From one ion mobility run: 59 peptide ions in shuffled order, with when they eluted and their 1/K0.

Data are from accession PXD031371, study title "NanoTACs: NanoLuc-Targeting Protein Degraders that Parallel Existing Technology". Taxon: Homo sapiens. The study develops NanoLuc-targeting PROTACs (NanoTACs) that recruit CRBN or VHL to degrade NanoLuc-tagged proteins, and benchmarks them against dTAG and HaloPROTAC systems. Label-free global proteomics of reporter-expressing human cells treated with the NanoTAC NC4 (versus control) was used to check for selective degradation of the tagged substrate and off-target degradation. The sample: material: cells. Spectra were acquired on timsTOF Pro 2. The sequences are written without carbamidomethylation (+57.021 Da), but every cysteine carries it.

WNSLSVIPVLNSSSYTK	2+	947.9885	98.6	1.127
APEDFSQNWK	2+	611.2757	57.1	0.896
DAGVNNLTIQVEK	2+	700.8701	67.1	0.964
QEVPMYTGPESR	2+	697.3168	55.1	0.928
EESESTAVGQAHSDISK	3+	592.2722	40.1	0.880
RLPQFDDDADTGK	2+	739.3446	48.2	0.976
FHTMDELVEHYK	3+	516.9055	63.5	0.796
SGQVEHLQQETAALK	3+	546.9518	50.2	0.806
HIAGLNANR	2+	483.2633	13.5	0.808
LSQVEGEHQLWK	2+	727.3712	52.2	0.992
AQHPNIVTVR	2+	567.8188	36.9	0.877
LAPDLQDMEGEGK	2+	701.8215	64.2	0.954
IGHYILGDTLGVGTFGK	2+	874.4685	89.0	1.105
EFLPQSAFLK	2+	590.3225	85.9	0.902
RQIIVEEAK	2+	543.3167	34.2	0.879
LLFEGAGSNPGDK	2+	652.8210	58.6	0.927
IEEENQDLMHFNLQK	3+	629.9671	73.3	0.869
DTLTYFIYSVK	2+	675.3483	99.2	0.961
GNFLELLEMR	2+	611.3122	104.8	0.911
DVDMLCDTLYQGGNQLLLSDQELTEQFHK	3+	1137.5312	110.6	1.076
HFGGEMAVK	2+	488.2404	36.0	0.843
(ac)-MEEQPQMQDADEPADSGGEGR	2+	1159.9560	67.3	1.164
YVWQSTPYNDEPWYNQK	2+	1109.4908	89.2	1.180
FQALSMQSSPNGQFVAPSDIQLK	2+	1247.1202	94.4	1.291
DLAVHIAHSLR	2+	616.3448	53.1	0.965
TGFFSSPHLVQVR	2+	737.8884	73.9	1.003
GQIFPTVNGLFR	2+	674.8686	96.6	0.950
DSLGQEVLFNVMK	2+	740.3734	101.5	1.005
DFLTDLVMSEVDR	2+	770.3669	113.1	1.010
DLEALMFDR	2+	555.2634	94.6	0.882
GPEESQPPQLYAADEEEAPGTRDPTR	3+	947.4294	63.3	0.961
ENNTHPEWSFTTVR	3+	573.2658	63.7	0.880
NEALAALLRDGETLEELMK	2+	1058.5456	111.7	1.327
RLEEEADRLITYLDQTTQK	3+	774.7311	93.9	0.937
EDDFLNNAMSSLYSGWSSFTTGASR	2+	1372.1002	115.7	1.333
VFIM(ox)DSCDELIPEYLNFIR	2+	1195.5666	111.6	1.249
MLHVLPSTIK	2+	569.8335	59.9	0.905
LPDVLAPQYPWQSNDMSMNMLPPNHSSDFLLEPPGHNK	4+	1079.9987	106.4	1.155
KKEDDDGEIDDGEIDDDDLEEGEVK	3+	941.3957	65.9	0.949
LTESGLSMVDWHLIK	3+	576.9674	93.6	0.879
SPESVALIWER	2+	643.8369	84.7	0.921
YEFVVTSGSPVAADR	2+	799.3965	73.9	1.020
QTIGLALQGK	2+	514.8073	56.0	0.842
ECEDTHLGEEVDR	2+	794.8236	41.4	0.995
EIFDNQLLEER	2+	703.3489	82.3	0.979
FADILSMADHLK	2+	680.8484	91.3	1.004
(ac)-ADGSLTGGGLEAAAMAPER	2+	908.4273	90.5	1.223
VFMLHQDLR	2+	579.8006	57.7	0.911
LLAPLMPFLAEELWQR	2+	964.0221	117.1	1.141
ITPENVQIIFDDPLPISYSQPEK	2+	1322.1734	107.1	1.319
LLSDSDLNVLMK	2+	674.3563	89.8	0.967
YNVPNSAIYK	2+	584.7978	54.9	0.875
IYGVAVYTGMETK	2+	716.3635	75.8	0.981
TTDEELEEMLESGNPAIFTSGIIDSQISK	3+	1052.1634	113.2	1.068
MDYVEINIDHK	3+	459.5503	64.3	0.755
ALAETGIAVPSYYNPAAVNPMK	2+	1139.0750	94.2	1.239
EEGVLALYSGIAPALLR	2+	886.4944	109.7	1.104
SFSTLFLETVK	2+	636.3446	95.5	0.929
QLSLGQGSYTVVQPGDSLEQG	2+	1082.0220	91.8	1.218